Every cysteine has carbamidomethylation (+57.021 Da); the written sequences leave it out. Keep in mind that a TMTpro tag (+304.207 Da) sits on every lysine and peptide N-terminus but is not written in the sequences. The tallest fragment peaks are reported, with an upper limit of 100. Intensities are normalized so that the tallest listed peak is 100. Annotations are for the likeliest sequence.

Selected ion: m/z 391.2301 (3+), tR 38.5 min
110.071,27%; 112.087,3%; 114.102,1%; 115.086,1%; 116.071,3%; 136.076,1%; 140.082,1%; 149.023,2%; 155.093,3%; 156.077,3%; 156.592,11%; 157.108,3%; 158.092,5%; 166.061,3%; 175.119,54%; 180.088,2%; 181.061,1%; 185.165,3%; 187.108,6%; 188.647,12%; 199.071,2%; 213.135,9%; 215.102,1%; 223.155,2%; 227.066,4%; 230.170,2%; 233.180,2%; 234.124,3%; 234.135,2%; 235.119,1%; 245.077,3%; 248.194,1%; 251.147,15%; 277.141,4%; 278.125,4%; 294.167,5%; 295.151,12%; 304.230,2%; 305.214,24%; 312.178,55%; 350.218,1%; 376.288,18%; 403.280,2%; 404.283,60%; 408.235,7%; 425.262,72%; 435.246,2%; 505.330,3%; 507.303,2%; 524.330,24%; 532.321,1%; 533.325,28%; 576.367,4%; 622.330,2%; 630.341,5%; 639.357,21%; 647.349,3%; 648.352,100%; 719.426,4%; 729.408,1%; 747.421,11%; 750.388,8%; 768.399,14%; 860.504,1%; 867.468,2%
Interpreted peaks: 110.071 imm H, 112.087 imm R-NH3, 156.592 y2++, 157.108 y1-H2O+, 158.092 y1-NH3+, 175.119 y1+, 187.108 DV-CO internal, 213.135 y3++, 215.102 DV internal, 227.066 ED-H2O internal, 245.077 ED internal, 294.167 y2-H2O+, 295.151 y2-NH3+, 305.214 whole tag, 312.178 y2+, 350.218 VLH internal, 376.288 a1+, 404.283 b1+, 408.235 y3-NH3+, 425.262 y3+, 505.330 a2+, 507.303 y4-NH3+, 524.330 y4+, 533.325 b2+, 622.330 y5-NH3+, 630.341 b3-H2O+, 639.357 y5+, 648.352 b3+, 719.426 a4+, 729.408 b4-H2O+, 747.421 b4+, 750.388 y6-H2O+, 768.399 y6+, 860.504 b5+
Peptide candidates:
1. VEDVLHR - very strong
Modified residues: only the fixed ones; Formula: C45[13C]7H87N13[15N]2O15; Calculated monoisotopic mass: 1170.6682 Da; Matched intensity: 87%; Bond coverage: 6 of 6; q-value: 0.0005

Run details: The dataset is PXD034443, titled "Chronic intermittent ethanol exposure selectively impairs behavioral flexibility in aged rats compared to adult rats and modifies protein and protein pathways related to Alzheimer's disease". Species: Rattus norvegicus. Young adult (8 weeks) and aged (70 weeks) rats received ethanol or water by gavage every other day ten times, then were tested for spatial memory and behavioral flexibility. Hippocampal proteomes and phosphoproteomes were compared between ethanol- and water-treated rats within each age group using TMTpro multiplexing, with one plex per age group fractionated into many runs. Experimental condition: material: hippocampus; time: aged (70 weeks old at start); tmt mix: ethanol gavage and water gavage rats; fraction: 19. The sample was digested using trypsin. Acquisition was done on Q Exactive HF.